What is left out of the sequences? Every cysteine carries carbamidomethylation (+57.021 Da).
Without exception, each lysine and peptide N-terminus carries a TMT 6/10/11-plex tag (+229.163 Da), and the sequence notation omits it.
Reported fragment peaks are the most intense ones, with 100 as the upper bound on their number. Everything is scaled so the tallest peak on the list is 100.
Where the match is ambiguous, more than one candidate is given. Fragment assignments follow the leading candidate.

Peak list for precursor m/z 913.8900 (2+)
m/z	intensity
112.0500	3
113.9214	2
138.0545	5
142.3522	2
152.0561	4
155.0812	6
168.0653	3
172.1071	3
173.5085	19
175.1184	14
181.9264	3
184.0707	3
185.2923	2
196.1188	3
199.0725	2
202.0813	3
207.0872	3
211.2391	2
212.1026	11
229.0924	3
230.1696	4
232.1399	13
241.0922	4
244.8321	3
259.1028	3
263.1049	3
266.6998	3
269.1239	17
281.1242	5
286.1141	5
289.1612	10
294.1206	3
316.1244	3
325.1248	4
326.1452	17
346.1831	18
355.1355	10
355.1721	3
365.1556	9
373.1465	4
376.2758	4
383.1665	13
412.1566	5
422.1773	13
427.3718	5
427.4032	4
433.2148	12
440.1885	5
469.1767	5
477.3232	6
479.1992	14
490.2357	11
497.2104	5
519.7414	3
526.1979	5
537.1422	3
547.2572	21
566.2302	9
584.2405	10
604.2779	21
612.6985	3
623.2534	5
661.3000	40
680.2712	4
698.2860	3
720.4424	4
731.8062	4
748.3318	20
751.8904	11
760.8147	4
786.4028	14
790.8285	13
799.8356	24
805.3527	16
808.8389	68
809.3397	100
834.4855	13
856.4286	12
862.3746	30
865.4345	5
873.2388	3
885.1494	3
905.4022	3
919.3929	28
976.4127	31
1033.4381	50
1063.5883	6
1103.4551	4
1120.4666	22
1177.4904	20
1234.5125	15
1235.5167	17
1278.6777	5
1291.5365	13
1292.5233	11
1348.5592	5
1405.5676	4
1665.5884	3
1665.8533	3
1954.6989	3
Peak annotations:
175.1184 y(1) +R
232.1399 y(2) +G
289.1612 y(3) +G
433.2148 y(5) +GS
490.2357 y(6) +G
547.2572 y(7) +G
604.2779 y(8) +G
661.3000 y(9) +G
760.8147 b(13)-H2O^2
230.1696 intact tag
Hits:
1. EY[+79.9663]RT[+79.9663]LGGGGGGGSGGR, 90%
Mods: phosphorylation on Y2 and phosphorylation on T4
Formula: C65[13C]4H114N23[15N]O30P2
Calculated monoisotopic mass: 1825.7712 Da
Precursor error: -3.2 ppm
Source protein: SRC kinase signaling inhibitor 1 (SRCIN1, Q9C0H9)
Taxon: Homo sapiens
Precursor neutral mass: 1825.765 Da
Residues whose order the peaks leave open: E1-G7, G12-S13

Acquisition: In terms of species, the sample is from Homo sapiens. The sample: material: pituitary tumour tissue; clinical group: non-functioning pituitary tumour; extract: TiO2 phosphopeptide enrichment; tmt channels: non-invasive/non-recurrent (126), invasive (127, 129), recurrent (130); fraction: bRPLC fraction 2. Digestion protease: trypsin. Run on LTQ Orbitrap, fragmented with HCD.